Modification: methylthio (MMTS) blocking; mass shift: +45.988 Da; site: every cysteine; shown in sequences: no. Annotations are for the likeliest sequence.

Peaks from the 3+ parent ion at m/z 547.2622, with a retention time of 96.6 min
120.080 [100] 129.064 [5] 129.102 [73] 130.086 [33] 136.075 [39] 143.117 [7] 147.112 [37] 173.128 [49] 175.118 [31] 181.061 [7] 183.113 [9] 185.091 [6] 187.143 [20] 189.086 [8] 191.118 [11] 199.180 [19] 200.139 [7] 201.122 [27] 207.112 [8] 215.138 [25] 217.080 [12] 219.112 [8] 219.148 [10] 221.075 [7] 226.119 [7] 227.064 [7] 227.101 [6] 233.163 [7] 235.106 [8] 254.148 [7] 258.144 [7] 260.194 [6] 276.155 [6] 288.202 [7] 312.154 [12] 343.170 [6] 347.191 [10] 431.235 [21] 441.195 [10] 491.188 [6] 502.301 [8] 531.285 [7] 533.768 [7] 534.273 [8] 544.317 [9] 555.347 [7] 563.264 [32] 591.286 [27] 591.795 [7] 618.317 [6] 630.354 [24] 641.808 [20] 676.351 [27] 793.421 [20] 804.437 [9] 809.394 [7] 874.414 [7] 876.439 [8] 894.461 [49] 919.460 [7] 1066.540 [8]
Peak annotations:
  147.112 y1+ +K
  276.155 y2+ +E
  347.191 y3+ +A
  563.264 y5+ +SE
  676.351 y6+ +L
  804.437 y7+ +K
  919.460 y8+ +D
  1066.540 y9+ +F
  533.768 y9++
  591.286 y10++ +D
  641.808 y11++ +T
  129.102 y1-H2O+
  130.086 y1-NH3+
  258.144 y2-H2O+
  227.064 b2-H2O+
  441.195 b4-H2O+
  217.080 a2+
  120.080 imm(F)
  534.273 y9++ 13C
Candidates:
* EDITDFDKLSEAEK (0.99)
Mods: none
Monoisotopic mass: 1638.7625 Da
Intensity explained: 44%
Source protein: Altered inheritance of mitochondria protein 9, mitochondrial (AIM9, P40053)
Protein positions: 466-479
Residues whose order the peaks leave open: E1-I3, S10-E11

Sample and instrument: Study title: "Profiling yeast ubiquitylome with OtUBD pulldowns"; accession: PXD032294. Sample origin: Saccharomyces cerevisiae. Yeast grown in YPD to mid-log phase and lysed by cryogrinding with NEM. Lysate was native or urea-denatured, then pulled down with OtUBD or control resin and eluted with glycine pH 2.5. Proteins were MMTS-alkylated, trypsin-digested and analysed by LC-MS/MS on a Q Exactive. Sample details: material: whole cell lysate, affinity pulldown eluate; medium: YPD; time: mid-exponential phase. The protease used was trypsin. Acquired on Q Exactive.